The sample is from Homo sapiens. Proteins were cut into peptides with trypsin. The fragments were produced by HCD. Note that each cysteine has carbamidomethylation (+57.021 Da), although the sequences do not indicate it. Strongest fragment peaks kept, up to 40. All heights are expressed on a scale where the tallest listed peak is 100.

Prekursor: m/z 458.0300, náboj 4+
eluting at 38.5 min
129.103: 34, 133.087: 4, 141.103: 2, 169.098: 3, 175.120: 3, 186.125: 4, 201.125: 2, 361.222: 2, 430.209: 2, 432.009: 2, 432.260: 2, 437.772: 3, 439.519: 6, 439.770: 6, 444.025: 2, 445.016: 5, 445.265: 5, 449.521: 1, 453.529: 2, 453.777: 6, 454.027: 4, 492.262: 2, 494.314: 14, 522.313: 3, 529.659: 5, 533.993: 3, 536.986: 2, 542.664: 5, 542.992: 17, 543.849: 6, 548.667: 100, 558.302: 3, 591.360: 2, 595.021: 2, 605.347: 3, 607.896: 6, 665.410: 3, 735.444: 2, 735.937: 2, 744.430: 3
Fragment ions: 175.12 [y1 +R]; 361.22 [y3 +VS]; 492.26 [y4 +M]; 605.35 [y5 +I]; 437.77 [y7^2+ +IR]; 494.31 [y8^2+ +L]; 543.85 [y9^2+ +V]; 607.90 [y10^2+ +K]; 665.41 [y11^2+ +D]; 529.66 [y13^3+ +TR]; 548.67 [y14^3+ +G]; 591.36 [y15^3+ +K]; 186.13 [b2 +GK]; 744.43 [y6-NH3]; 169.10 [b2-NH3]; 453.53 [precursor-H2O^4+]; 453.78 [precursor-NH3^4+]; 430.21 [internal-GTRD]; 454.03 [precursor-NH3^4+ 13C]
Candidates:
  GKGTRDKVLIRIMVSR 99%
Modifications: none
Elemental formula: C78H145N27O21S
Explained intensity: 61%
Bonds covered: 12 of 15